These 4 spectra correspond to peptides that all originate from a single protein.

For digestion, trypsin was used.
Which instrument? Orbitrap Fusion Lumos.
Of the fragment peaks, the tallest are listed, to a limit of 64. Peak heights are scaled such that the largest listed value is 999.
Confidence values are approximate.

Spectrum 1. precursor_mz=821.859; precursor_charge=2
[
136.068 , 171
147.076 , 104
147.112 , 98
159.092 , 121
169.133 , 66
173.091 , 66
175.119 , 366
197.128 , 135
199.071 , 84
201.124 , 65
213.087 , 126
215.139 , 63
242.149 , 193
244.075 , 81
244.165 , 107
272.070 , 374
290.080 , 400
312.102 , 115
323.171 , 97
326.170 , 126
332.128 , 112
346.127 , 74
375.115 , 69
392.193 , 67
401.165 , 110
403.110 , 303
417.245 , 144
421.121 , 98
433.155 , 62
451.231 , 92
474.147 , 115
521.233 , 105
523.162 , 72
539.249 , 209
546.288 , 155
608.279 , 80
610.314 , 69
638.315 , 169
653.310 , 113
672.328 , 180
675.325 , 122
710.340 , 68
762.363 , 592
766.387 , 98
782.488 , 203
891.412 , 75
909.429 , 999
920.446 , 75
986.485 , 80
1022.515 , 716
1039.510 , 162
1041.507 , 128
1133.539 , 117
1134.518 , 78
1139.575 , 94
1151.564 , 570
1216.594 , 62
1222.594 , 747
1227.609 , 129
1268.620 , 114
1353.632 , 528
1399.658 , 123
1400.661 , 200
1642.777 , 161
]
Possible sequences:
1. EC[Carbamidomethyl]MAELFSEELER [99%]
Explained peaks:
[
136.068 , 171 = unassigned
147.076 , 104 = unassigned
147.112 , 98 = unassigned
159.092 , 121 = unassigned
169.133 , 66 = unassigned
173.091 , 66 = unassigned
175.119 , 366 = y1
197.128 , 135 = unassigned
199.071 , 84 = unassigned
201.124 , 65 = unassigned
213.087 , 126 = unassigned
215.139 , 63 = unassigned
242.149 , 193 = unassigned
244.075 , 81 = unassigned
244.165 , 107 = unassigned
272.070 , 374 = b2-18
290.080 , 400 = b2
312.102 , 115 = unassigned
323.171 , 97 = unassigned
326.170 , 126 = unassigned
332.128 , 112 = int(MAE)
346.127 , 74 = unassigned
375.115 , 69 = unassigned
392.193 , 67 = unassigned
401.165 , 110 = unassigned
403.110 , 303 = b3-18
417.245 , 144 = y3
421.121 , 98 = b3
433.155 , 62 = unassigned
451.231 , 92 = unassigned
474.147 , 115 = b4-18
521.233 , 105 = unassigned
523.162 , 72 = unassigned
539.249 , 209 = unassigned
546.288 , 155 = y4
608.279 , 80 = unassigned
610.314 , 69 = unassigned
638.315 , 169 = unassigned
653.310 , 113 = unassigned
672.328 , 180 = unassigned
675.325 , 122 = y5
710.340 , 68 = unassigned
762.363 , 592 = y6
766.387 , 98 = unassigned
782.488 , 203 = unassigned
891.412 , 75 = y7-18
909.429 , 999 = y7
920.446 , 75 = unassigned
986.485 , 80 = unassigned
1022.515 , 716 = y8
1039.510 , 162 = unassigned
1041.507 , 128 = unassigned
1133.539 , 117 = y9-18
1134.518 , 78 = unassigned
1139.575 , 94 = unassigned
1151.564 , 570 = y9
1216.594 , 62 = unassigned
1222.594 , 747 = y10
1227.609 , 129 = unassigned
1268.620 , 114 = unassigned
1353.632 , 528 = y11
1399.658 , 123 = unassigned
1400.661 , 200 = unassigned
1642.777 , 161 = unassigned
]

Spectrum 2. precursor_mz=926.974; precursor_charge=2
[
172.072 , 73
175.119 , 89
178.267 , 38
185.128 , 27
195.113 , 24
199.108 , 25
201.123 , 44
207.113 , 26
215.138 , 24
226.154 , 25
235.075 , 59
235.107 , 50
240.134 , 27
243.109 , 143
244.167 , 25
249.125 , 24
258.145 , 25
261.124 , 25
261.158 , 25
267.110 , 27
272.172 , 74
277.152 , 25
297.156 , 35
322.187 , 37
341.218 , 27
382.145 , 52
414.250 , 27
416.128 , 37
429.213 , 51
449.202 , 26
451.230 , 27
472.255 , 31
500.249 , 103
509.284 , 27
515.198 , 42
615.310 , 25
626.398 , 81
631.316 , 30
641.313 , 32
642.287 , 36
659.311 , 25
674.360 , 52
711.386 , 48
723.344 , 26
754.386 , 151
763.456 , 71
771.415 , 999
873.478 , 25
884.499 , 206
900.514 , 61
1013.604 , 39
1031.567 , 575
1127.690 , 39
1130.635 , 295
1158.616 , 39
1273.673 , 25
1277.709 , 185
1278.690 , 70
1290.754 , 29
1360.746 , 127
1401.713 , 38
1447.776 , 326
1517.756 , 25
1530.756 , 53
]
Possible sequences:
1. GNAVSM[Oxidation]FVFLPPYAAPR [99%]
Explained peaks:
[
172.072 , 73 = b2
175.119 , 89 = y1
178.267 , 38 = unassigned
185.128 , 27 = unassigned
195.113 , 24 = int(PP)
199.108 , 25 = unassigned
201.123 , 44 = unassigned
207.113 , 26 = int(YA-28)
215.138 , 24 = unassigned
226.154 , 25 = unassigned
235.075 , 59 = int(SM[Oxidation])
235.107 , 50 = int(YA)
240.134 , 27 = int(AAP)
243.109 , 143 = b3
244.167 , 25 = unassigned
249.125 , 24 = unassigned
258.145 , 25 = int(AVS)
261.124 , 25 = int(PY)
261.158 , 25 = int(FL)
267.110 , 27 = unassigned
272.172 , 74 = y2
277.152 , 25 = unassigned
297.156 , 35 = unassigned
322.187 , 37 = unassigned
341.218 , 27 = unassigned
382.145 , 52 = int(SM[Oxidation]F)
414.250 , 27 = y4
416.128 , 37 = unassigned
429.213 , 51 = b5
449.202 , 26 = unassigned
451.230 , 27 = unassigned
472.255 , 31 = unassigned
500.249 , 103 = int(PPYAA)
509.284 , 27 = unassigned
515.198 , 42 = unassigned
615.310 , 25 = unassigned
626.398 , 81 = unassigned
631.316 , 30 = unassigned
641.313 , 32 = unassigned
642.287 , 36 = unassigned
659.311 , 25 = b7-64
674.360 , 52 = y6
711.386 , 48 = unassigned
723.344 , 26 = unassigned
754.386 , 151 = y7-17
763.456 , 71 = unassigned
771.415 , 999 = y7
873.478 , 25 = unassigned
884.499 , 206 = y8
900.514 , 61 = unassigned
1013.604 , 39 = unassigned
1031.567 , 575 = y9
1127.690 , 39 = unassigned
1130.635 , 295 = y10
1158.616 , 39 = unassigned
1273.673 , 25 = unassigned
1277.709 , 185 = y11
1278.690 , 70 = unassigned
1290.754 , 29 = unassigned
1360.746 , 127 = y12-64
1401.713 , 38 = unassigned
1447.776 , 326 = y13-64
1517.756 , 25 = unassigned
1530.756 , 53 = unassigned
]

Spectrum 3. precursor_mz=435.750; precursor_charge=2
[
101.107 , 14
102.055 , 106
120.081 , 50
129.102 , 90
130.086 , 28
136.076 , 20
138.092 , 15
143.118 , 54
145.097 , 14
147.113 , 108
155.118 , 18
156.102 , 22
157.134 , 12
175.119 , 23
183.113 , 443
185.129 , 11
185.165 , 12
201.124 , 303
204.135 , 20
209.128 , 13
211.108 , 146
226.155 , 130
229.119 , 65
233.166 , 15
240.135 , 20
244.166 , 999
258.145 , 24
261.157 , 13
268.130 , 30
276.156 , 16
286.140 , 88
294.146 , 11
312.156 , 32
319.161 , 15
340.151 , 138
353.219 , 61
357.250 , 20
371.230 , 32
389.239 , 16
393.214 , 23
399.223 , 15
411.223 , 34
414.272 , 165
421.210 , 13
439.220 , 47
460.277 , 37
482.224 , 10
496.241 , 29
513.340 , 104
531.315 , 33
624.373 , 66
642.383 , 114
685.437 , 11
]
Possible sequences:
1. EVEVGIPK [99%]
Explained peaks:
[
101.107 , 14 = K immonium
102.055 , 106 = a1
120.081 , 50 = unassigned
129.102 , 90 = y1-18
130.086 , 28 = y1-17
136.076 , 20 = unassigned
138.092 , 15 = unassigned
143.118 , 54 = unassigned
145.097 , 14 = unassigned
147.113 , 108 = y1
155.118 , 18 = unassigned
156.102 , 22 = unassigned
157.134 , 12 = unassigned
175.119 , 23 = unassigned
183.113 , 443 = unassigned
185.129 , 11 = unassigned
185.165 , 12 = unassigned
201.124 , 303 = a2
204.135 , 20 = unassigned
209.128 , 13 = unassigned
211.108 , 146 = b2-18
226.155 , 130 = y2-18
229.119 , 65 = b2
233.166 , 15 = unassigned
240.135 , 20 = unassigned
244.166 , 999 = y2
258.145 , 24 = unassigned
261.157 , 13 = unassigned
268.130 , 30 = int(EVG-18)
276.156 , 16 = unassigned
286.140 , 88 = int(EVG)
294.146 , 11 = unassigned
312.156 , 32 = unassigned
319.161 , 15 = unassigned
340.151 , 138 = b3-18
353.219 , 61 = unassigned
357.250 , 20 = y3
371.230 , 32 = y7^2
389.239 , 16 = unassigned
393.214 , 23 = unassigned
399.223 , 15 = int(EVGI)
411.223 , 34 = unassigned
414.272 , 165 = y4
421.210 , 13 = unassigned
439.220 , 47 = b4-18
460.277 , 37 = unassigned
482.224 , 10 = unassigned
496.241 , 29 = b5-18
513.340 , 104 = y5
531.315 , 33 = unassigned
624.373 , 66 = y6-18
642.383 , 114 = y6
685.437 , 11 = unassigned
]

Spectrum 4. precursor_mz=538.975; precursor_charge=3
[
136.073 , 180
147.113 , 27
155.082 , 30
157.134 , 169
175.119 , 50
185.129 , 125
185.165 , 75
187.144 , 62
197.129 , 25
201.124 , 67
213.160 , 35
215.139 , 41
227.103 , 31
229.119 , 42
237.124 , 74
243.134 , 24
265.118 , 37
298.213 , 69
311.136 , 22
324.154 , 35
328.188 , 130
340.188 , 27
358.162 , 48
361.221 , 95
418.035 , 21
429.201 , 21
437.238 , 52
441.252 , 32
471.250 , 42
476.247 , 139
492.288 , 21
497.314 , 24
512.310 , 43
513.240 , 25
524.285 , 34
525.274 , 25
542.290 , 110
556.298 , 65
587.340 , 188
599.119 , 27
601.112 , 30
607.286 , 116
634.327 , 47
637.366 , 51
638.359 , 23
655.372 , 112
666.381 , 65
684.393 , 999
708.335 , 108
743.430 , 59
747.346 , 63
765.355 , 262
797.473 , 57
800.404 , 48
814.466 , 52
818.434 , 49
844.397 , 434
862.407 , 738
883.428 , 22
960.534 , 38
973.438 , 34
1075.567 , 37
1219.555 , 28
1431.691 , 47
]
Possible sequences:
1. TLQQALYLPPELTK [99%]
Explained peaks:
[
136.073 , 180 = Y immonium
147.113 , 27 = y1
155.082 , 30 = unassigned
157.134 , 169 = unassigned
175.119 , 50 = unassigned
185.129 , 125 = unassigned
185.165 , 75 = unassigned
187.144 , 62 = a2
197.129 , 25 = b2-18
201.124 , 67 = unassigned
213.160 , 35 = unassigned
215.139 , 41 = b2
227.103 , 31 = unassigned
229.119 , 42 = unassigned
237.124 , 74 = unassigned
243.134 , 24 = unassigned
265.118 , 37 = unassigned
298.213 , 69 = unassigned
311.136 , 22 = unassigned
324.154 , 35 = int(PPE)
328.188 , 130 = unassigned
340.188 , 27 = int(PEL)
358.162 , 48 = unassigned
361.221 , 95 = unassigned
418.035 , 21 = unassigned
429.201 , 21 = unassigned
437.238 , 52 = int(LPPE)
441.252 , 32 = unassigned
471.250 , 42 = b4
476.247 , 139 = unassigned
492.288 , 21 = unassigned
497.314 , 24 = unassigned
512.310 , 43 = unassigned
513.240 , 25 = unassigned
524.285 , 34 = b5-18
525.274 , 25 = b5-17
542.290 , 110 = b5
556.298 , 65 = unassigned
587.340 , 188 = y5
599.119 , 27 = unassigned
601.112 , 30 = unassigned
607.286 , 116 = unassigned
634.327 , 47 = unassigned
637.366 , 51 = b6-18
638.359 , 23 = b6-17
655.372 , 112 = b6
666.381 , 65 = y6-18
684.393 , 999 = y6
708.335 , 108 = unassigned
743.430 , 59 = unassigned
747.346 , 63 = unassigned
765.355 , 262 = unassigned
797.473 , 57 = y7
800.404 , 48 = unassigned
814.466 , 52 = unassigned
818.434 , 49 = b7
844.397 , 434 = unassigned
862.407 , 738 = unassigned
883.428 , 22 = unassigned
960.534 , 38 = y8
973.438 , 34 = unassigned
1075.567 , 37 = unassigned
1219.555 , 28 = unassigned
1431.691 , 47 = unassigned
]
Looks chimeric with: AILVDLEPGTMDSVR, charge 3, m/z 539.28; its peaks: 175.12 [y1], 185.13 [b2], 298.21 [b3], 476.25 [y4], 607.29 [y5], 708.34 [y6], 765.36 [y7], 862.41 [y8], 1219.56 [y11]

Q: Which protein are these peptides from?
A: Serpin domain-containing protein (g.38630, A0A1B6G556, Cuerna arida).

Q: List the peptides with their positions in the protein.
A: TLQQALYLPPELTK (107-120), ECMAELFSEELER (163-175), GNAVSMFVFLPPYAAPR (280-296), EVEVGIPK (323-330).

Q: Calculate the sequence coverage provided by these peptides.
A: That is 52 of 438 residues, so 12%.